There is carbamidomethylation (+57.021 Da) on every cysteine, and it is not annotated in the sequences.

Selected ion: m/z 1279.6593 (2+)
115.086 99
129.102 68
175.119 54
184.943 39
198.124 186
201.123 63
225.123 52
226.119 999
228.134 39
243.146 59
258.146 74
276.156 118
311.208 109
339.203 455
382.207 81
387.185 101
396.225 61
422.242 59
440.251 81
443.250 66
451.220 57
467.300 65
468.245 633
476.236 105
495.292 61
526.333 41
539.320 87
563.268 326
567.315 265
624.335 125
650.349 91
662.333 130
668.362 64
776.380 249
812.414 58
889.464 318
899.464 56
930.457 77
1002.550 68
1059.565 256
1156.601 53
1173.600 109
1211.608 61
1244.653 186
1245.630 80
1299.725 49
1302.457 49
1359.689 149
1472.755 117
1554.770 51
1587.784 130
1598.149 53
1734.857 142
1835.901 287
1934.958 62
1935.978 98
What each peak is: 276.156 (y2), 476.236 (y4), 563.268 (y5), 662.333 (y6), 776.380 (y7), 889.464 (y8), 1002.550 (y9), 1059.565 (y10), 1173.600 (y11), 1244.653 (y12), 1359.689 (y13), 1472.755 (y14), 1587.784 (y15), 1734.857 (y16), 1835.901 (y17), 1934.958 (y18), 382.207 (b4), 495.292 (b5), 624.335 (b6), 258.146 (y2-H2O), 387.185 (y3-H2O), 129.102 (a2), 467.300 (a5), 198.124 (int(PQ-CO)), 201.123 (int(VT)), 226.119 (int(PQ)), 228.134 (int(LN)), 339.203 (int(PQI)), 443.250 (int(IEVT)), 468.245 (int(PQIE)), 567.315 (int(PQIEV)), 668.362 (int(PQIEVT))
Rank 1: GVPQIEVTFDLDANGILNVSAEEK, probability 90%
PTMs: none | Elemental formula: C112H180N28O40 | Monoisotopic mass: 2557.2912 Da | Intensity explained: 79% | Cleavages seen: 18 of 23 | Observed mass: 2557.304 Da

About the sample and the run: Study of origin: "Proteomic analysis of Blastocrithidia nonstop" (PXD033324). Recorded for this sample: organism: Blastocrithidia nonstop; strain: p57; material: cells; extract: tryptic peptides (FASP). Digested with trypsin. Precursors were fragmented using HCD; instrument: LTQ Orbitrap Elite.